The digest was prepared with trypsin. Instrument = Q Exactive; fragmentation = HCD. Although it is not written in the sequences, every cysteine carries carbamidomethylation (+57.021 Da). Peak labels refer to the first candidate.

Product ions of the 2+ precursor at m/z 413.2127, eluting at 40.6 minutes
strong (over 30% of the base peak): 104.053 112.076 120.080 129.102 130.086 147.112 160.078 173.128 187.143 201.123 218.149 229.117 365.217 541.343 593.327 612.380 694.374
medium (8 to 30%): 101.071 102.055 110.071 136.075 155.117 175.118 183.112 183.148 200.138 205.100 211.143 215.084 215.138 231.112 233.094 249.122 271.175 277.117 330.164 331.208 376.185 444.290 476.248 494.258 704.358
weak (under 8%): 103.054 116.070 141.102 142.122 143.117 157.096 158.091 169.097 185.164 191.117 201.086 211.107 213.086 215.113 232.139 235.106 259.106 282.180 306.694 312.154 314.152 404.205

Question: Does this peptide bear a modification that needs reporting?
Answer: The answer is no.

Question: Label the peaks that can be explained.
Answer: 147.11 y(1)+ +K | 218.15 y(2)+ +A | 365.22 y(3)+ +F | 494.26 y(4)+ +E | 593.33 y(5)+ +V | 694.37 y(6)+ +T | 233.09 b(2)+ +MT | 129.10 y(1)-H2O+ | 130.09 y(1)-NH3+ | 200.14 y(2)-H2O+ | 201.12 y(2)-NH3+ | 476.25 y(4)-H2O+ | 215.08 b(2)-H2O+ | 314.15 b(3)-H2O+ | 205.10 a(2)+ | 404.21 parent-H2O++ | 211.11 internal VE-H2O | 229.12 internal VE | 249.12 internal EF-CO | 259.11 internal EF-H2O | 277.12 internal EF | 312.15 internal TVE-H2O | 330.16 internal TVE | 376.19 internal VEF | 102.06 immonium E | 104.05 immonium M | 120.08 immonium F

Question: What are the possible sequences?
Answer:
1) MTVEFAK, secure, 99%